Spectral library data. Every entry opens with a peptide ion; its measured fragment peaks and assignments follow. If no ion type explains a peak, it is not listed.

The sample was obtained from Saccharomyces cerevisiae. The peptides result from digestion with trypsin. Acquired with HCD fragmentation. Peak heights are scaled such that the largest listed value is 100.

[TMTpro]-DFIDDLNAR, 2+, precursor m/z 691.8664
158.0924	6	y(1)-17
175.1187	29	y(1)
228.1341	4	internal LN
229.1291	7	y(2)-17
246.1559	12	y(2)
305.2144	6	whole tag
343.1734	7	y(3)-17
344.1461	5	internal IDD
360.1991	5	y(3)
420.2418	27	b(1)
456.2556	4	y(4)-17
473.2830	100	y(4)
491.2119	4	internal FIDD
567.3105	15	b(2)
571.2819	4	y(5)-17
588.3101	70	y(5)
652.4001	4	a(3)
680.3945	11	b(3)
682.8594	6	p-18^2
683.3514	4	p-17^2
686.3101	4	y(6)-17
703.3367	11	y(6)
795.4202	25	b(4)
816.4236	7	y(7)
910.4482	56	b(5)
963.4885	71	y(8)
1023.5330	9	b(6)
1137.5770	9	b(7)
Reliability: 0.99

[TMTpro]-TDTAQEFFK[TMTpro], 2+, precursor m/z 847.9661
305.2142	39	whole tag
406.2618	23	b(1)
451.3203	66	y(1)
521.2886	66	b(2)
598.3885	52	y(2)
622.3380	32	b(3)
693.3734	46	b(4)
745.4567	66	y(3)
793.4363	19	a(5)
821.4320	70	b(5)
874.4980	44	y(4)
922.4785	16	a(6)
950.4739	100	b(6)
1002.5593	25	y(5)
1069.5471	28	a(7)
1073.5939	16	y(6)
1097.5415	95	b(7)
1174.6401	25	y(7)
1216.6112	11	a(8)
1244.6075	40	b(8)
1289.6688	19	y(8)
Reliability: 0.99